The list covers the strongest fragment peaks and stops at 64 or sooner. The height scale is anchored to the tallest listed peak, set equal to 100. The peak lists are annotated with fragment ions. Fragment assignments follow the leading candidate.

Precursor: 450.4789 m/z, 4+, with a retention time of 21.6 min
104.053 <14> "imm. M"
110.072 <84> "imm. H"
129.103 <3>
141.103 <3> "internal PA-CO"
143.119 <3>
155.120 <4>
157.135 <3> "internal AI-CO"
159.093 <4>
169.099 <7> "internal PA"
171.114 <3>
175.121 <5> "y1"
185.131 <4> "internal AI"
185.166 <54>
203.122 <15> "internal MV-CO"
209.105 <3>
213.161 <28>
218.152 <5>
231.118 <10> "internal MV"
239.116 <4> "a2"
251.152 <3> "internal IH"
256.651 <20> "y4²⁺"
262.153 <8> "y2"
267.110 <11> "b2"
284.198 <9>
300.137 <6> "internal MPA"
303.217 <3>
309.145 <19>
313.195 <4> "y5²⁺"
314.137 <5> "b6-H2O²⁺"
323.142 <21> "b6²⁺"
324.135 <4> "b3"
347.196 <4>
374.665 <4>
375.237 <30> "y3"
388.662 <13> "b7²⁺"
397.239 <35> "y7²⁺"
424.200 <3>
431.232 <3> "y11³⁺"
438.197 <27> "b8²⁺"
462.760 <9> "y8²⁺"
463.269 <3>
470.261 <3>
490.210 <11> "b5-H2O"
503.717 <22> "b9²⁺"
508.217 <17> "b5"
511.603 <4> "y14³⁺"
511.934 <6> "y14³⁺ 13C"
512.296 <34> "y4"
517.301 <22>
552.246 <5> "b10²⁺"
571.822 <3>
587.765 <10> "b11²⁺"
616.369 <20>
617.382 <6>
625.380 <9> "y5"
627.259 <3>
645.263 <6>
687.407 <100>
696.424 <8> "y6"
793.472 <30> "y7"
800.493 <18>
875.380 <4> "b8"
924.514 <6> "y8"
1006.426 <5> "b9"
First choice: HEGPSHMVMPAIHLSR (0.99)
PTMs: none; Mass error: +5.4 ppm; Intensity explained: 61%; Backbone bonds with an ion: 13 of 15; Protein match: (Fe-S)-binding protein (C3Y92_09480, A0A4P6HN49); Protein positions: 146-161; Precursor neutral mass: 1797.886 Da; Residues whose order the peaks leave open: H1-E2, P4-S5
Probably co-isolated: VLAVGLEAK [z=2] - 213.161 b2, 218.152 y2, 284.198 b3, 347.196 y3, 517.301 y5, 616.369 y6, 687.407 y7, 800.493 y8

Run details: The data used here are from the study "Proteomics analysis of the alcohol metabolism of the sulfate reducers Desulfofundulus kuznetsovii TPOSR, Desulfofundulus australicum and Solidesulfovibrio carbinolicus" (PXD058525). Sample conditions: material: cells; genotype: wild type; treatment: electron donor: methanol; dose: 20 mM; medium: sulfate basal medium with cobalt and vitamin B12; time: mid-exponential phase. The enzyme used for digestion was trypsin. Measured on Orbitrap Exploris 480 (HCD).